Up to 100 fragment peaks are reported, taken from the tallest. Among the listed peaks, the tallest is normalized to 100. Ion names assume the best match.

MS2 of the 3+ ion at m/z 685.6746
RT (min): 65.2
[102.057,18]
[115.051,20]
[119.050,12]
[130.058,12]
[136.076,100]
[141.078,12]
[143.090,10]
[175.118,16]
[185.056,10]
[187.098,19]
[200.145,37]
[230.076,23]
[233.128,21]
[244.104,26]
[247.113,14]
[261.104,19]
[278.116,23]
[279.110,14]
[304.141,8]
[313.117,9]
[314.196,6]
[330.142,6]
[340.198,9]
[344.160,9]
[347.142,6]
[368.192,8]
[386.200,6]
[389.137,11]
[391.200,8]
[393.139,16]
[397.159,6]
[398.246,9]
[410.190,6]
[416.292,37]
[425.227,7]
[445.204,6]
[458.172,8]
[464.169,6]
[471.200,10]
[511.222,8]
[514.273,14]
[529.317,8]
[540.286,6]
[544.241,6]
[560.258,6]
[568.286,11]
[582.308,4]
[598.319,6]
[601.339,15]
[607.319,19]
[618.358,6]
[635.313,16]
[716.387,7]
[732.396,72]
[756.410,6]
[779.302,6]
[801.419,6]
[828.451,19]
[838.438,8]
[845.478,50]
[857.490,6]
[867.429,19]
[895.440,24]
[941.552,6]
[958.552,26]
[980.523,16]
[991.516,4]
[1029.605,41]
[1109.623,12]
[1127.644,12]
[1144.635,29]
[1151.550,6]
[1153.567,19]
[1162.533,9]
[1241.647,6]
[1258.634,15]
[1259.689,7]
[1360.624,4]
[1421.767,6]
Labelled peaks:
| m/z | ion |
|---|---|
| 175.118 | y1 |
| 416.292 | y3 |
| 618.358 | y5 |
| 732.396 | y6 |
| 845.478 | y7 |
| 958.552 | y8 |
| 1029.605 | y9 |
| 1144.635 | y10 |
| 115.051 | b2 |
| 601.339 | y5-NH3 |
| 828.451 | y7-NH3 |
| 941.552 | y8-NH3 |
| 1241.647 | y11-NH3 |
| 389.137 | b4-H2O |
| 393.139 | int YND |
| 445.204 | int NSDK |
| 136.076 | immonium Y |
Putative peptide: GGEYNIYNDALINSDKLR (very strong)
Modified residues: none; Formula: C89H139N25O31; Theoretical neutral mass: 2054.0069 Da; Precursor error: -2.4 ppm; Bond coverage: 9 of 17; Protein match: Cmt1 (cmt1, Q8NTG4); Residues: 246-263; Neutral mass: 2054.002 Da

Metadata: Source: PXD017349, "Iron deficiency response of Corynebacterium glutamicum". Sample source (organism): Corynebacterium glutamicum ATCC 13032. Experimental condition: strain: ATCC 13032; genotype: wild type; material: cells; medium: glucose minimal medium; time: late exponential phase; treatment: regular iron; dose: 36 µM iron. The proteins were cleaved with trypsin. Instrument: TripleTOF 6600.